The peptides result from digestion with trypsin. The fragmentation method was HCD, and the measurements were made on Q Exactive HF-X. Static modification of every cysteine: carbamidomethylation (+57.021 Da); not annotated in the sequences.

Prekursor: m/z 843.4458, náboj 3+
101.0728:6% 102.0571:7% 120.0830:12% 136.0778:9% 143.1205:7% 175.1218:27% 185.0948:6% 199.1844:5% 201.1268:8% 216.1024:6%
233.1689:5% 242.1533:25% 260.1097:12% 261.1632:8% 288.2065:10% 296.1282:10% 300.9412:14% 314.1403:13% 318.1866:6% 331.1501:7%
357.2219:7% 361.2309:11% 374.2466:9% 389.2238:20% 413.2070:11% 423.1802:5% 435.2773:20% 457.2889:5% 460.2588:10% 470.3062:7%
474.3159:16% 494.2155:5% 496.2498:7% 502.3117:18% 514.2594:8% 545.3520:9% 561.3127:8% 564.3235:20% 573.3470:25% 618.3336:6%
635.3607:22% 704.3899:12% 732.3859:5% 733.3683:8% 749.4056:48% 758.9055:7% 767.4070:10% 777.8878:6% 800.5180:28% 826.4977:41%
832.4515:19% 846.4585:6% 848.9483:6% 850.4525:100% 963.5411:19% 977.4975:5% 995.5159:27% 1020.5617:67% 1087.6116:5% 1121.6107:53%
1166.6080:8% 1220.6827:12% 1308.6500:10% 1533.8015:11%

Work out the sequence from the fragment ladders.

Charge 3+ and m/z 843.4458 put the neutral mass of the precursor at 2527.316 Da.

Take water plus a proton (19.018) as the start and read the y series from the C-terminus:
y1 175.1218: +156.1040 = R
y2 288.2065: +113.0847 = L/I
y3 435.2773: +147.0708 = F
y4 564.3235: +129.0462 = E
y5 635.3607: +71.0372 = A
y6 749.4056: +114.0449 = N
y7 850.4525: +101.0469 = T
y8 963.5411: +113.0886 = L/I
y9 1020.5617: +57.0206 = G
y10 1121.6107: +101.0490 = T
y11 1220.6827: +99.0720 = V
y ion 1533.8015: +313.1188 = unidentified residues
MH+ minus the last y ion: 994.52 = unidentified residues

The b series goes from the N-terminus, and its starting value is a proton (1.007):
b ion 242.1533: +241.1460 = a gap that may be L/I + Q (this step gives no order)
b ion 389.2238: +147.0705 = F
b ion 502.3117: +113.0879 = L/I
b ion 573.3470: +71.0353 = A
b ion 704.3899: +131.0429 = M
b ion 832.4515: +128.0616 = Q
b ion 995.5159: +163.0644 = Y
b ion 1308.6500: +313.1341 = unidentified residues

Partial sequence: [gap 241.1460]FLAMQY[gap 313.1341]VTGLTNAEFLR. Leu and Ile weigh the same, so both are written L.

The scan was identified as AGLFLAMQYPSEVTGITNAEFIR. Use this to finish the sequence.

241.1460 = AGL (calculated 241.143)
313.1341 = PSE (calculated 313.127)
Whole peptide: calculated 2527.278 Da, measured 2527.316.

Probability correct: 99%
Peak assignments:
101.0728	a2
102.0571	imm. E
120.0830	imm. F
136.0778	imm. Y
175.1218	y1
185.0948	internal PS
201.1268	internal VT
216.1024	internal TN
233.1689	internal LF-CO
242.1533	b3
260.1097	internal MQ
261.1632	internal LF
288.2065	y2
296.1282	internal PSE-H2O
314.1403	internal PSE
318.1866	y5²⁺
331.1501	internal AMQ
361.2309	a4
374.2466	internal LFL
389.2238	b4
413.2070	internal PSEV
435.2773	y3
474.3159	a5
494.2155	internal AMQY
502.3117	b5
514.2594	internal PSEVT
545.3520	a6
561.3127	y10²⁺
564.3235	y4
573.3470	b6
618.3336	y5-NH3
635.3607	y5
704.3899	b7
749.4056	y6
767.4070	y14²⁺
832.4515	b8
848.9483	y15²⁺
850.4525	y7
963.5411	y8
977.4975	b9-H2O
995.5159	b9
1020.5617	y9
1121.6107	y10
1220.6827	y11
1308.6500	b12
1533.8015	y14